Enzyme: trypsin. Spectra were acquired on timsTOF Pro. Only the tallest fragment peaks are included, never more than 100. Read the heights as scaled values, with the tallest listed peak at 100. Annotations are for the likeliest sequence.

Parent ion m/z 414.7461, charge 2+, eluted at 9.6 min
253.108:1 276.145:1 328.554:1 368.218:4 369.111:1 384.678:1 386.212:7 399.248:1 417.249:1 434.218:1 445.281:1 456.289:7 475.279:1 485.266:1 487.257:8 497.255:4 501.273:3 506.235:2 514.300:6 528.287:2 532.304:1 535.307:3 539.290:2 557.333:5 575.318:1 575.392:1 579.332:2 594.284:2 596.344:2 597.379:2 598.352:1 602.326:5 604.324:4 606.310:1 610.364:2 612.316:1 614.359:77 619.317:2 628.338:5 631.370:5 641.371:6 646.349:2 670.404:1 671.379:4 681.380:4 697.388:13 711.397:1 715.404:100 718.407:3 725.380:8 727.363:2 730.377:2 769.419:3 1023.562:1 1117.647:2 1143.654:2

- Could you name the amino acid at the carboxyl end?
  The residue is leucine or isoleucine (L/I).

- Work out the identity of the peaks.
  internal GTAR (386.212) | y4+ (456.289) | y5+ (557.333) | y6-H2O+ (596.344) | y6+ (614.359) | b7+ (697.388) | y7+ (715.404)

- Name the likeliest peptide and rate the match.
    ITGTARPL - 99%

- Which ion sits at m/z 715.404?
  The m/z 715.404 peak is y7+, meaning the last 7 residues (TGTARPL), charge 1+.

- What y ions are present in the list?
  y4, y5, y6 and y7.